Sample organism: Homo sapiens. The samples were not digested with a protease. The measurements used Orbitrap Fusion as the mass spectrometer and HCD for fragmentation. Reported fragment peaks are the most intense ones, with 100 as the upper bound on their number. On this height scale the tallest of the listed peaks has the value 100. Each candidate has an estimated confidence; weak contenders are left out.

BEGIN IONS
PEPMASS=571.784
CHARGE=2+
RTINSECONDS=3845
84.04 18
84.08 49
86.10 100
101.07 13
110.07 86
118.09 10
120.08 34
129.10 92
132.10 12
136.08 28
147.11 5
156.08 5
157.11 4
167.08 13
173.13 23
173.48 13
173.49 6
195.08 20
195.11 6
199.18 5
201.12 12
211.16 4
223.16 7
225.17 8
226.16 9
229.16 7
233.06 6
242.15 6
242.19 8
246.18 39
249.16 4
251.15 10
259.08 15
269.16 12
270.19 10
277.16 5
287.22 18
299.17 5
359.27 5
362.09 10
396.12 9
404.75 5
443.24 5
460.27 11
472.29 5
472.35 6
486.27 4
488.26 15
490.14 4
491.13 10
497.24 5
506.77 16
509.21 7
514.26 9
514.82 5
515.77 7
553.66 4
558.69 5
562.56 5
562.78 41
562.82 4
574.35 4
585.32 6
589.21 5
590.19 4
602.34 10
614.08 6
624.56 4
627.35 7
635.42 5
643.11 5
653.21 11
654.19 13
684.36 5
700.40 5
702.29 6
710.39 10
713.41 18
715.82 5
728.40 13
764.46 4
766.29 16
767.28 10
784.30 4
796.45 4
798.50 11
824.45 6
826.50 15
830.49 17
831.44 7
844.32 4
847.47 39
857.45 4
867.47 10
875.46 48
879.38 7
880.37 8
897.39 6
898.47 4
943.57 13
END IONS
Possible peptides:
1. QM(ox)CEYLIKV, probability 0.60
2. QM(ox)CEYLLKV, probability 0.35
Assigned peaks, assuming the first: imm. L/I 86.10, imm. K-NH3 84.08, precursor-H2O^2 562.78, y2 246.18, imm. Y 136.08, imm. E-H2O 84.04, b6-H2O 766.29, b2-NH3 259.08, b5-NH3 654.19, a1 101.07, b5-H2O 653.21, b6-NH3 767.28, y1 118.09, b3-NH3 362.09, y7 867.47, b4-NH3 491.13, int(CEY) 396.12, b7-NH3 880.37, b7-H2O 879.38, int(CEYL) 509.21, y2-NH3 229.16, b7 897.39, y4 472.35, y3 359.27, y5 635.42, y6 764.46, b4-H2O 490.14, b6 784.30